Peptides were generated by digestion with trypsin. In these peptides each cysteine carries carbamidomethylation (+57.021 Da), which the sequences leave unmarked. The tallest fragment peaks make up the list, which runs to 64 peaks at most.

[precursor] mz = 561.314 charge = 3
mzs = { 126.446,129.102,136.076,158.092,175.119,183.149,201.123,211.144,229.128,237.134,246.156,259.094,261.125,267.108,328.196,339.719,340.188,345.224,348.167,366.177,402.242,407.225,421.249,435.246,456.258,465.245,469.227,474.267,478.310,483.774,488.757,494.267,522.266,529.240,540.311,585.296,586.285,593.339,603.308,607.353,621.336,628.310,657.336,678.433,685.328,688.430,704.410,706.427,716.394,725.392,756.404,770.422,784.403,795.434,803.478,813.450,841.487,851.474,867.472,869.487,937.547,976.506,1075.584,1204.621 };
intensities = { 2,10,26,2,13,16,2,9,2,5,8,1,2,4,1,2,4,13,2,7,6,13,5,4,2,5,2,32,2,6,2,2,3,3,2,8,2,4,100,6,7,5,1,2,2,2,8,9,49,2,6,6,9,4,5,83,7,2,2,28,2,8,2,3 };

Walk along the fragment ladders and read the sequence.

Charge 3+ and m/z 561.314 put the neutral mass of the precursor at 1680.920 Da.

The y ions, taken from the C-terminus, build up from water plus a proton (19.018):
y1 175.119: +156.101 = R
y2 246.156: +71.037 = A
y3 345.224: +99.068 = V
y4 474.267: +129.043 = E
y5 603.308: +129.041 = E
y6 716.394: +113.086 = L/I
y7 813.450: +97.056 = P
y8 976.506: +163.056 = Y
y9 1075.584: +99.078 = V
y10 1204.621: +129.037 = E
The gap from the last y ion to the whole peptide (MH+) is 477.31, which corresponds to unidentified residues

b ladder, read from the N-terminal end, beginning with a proton (1.007):
b 478.310: +477.303 = unidentified residues
b 607.353: +129.043 = E
b 706.427: +99.074 = V
b 869.487: +163.060 = Y

What the steps support is <477.303>EVYPLEEVAR; they leave the rest open. Mass does not tell L from I, so L stands for either.

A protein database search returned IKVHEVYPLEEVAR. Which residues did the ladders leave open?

The gap of 477.303 is IKVH, calculated 477.306.
The whole peptide comes to 1680.920 Da, against 1680.920 measured.

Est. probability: 0.99
Peak annotations: {"136.076": "immonium Y", "158.092": "y1-NH3", "175.119": "y1", "183.149": "PL-CO internal", "211.144": "PL internal", "229.128": "y2-NH3", "237.134": "VH internal", "246.156": "y2", "259.094": "EE internal", "261.125": "YP internal", "267.108": "HE internal", "328.196": "y3-NH3", "340.188": "PLE internal", "345.224": "y3", "348.167": "VHE-H2O internal", "366.177": "VHE internal", "407.225": "y7^2+", "435.246": "b7^2+", "456.258": "y4-H2O", "465.245": "VHEV internal", "469.227": "PLEE internal", "474.267": "y4", "478.310": "b4", "483.774": "b8^2+", "488.757": "y8^2+", "529.240": "HEVY internal", "540.311": "b9^2+", "585.296": "y5-H2O", "586.285": "y5-NH3", "603.308": "y5", "607.353": "b5", "678.433": "a6", "706.427": "b6", "716.394": "y6", "795.434": "y7-H2O", "813.450": "y7", "841.487": "a7", "851.474": "b7-H2O", "869.487": "b7", "976.506": "y8", "1075.584": "y9", "1204.621": "y10"}